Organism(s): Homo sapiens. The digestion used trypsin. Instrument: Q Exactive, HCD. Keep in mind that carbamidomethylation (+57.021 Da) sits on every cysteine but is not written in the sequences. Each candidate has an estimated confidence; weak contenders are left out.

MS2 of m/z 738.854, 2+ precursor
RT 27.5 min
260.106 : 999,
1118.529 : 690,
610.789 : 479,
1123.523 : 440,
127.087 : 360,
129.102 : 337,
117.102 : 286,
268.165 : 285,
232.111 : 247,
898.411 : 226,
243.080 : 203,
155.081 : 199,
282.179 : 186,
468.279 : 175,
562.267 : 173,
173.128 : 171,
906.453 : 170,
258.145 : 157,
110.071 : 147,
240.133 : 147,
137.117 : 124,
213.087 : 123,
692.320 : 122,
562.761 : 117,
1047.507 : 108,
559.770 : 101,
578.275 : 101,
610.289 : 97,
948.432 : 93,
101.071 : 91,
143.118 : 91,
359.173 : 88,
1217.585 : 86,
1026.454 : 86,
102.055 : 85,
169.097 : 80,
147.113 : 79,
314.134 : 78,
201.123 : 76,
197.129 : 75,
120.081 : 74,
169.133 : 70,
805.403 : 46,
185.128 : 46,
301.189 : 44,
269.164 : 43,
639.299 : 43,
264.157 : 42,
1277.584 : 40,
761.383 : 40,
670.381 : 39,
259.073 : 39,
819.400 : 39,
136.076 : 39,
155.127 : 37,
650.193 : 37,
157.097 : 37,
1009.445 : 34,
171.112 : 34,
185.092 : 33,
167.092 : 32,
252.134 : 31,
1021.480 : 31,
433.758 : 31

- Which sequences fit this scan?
    VCVPDTLNSSQEK | 0.99

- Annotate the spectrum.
  147.113 [y1] | 578.275 [y5] | 692.320 [y6] | 805.403 [y7] | 906.453 [y8] | 1021.480 [y9] | 1118.529 [y10] | 559.770 [y10++] | 260.106 [b2] | 359.173 [b3] | 129.102 [y1-H2O] | 258.145 [y2-H2O] | 232.111 [a2] | 314.134 [internal PDT] | 101.071 [Imm-Q] | 102.055 [Imm-E]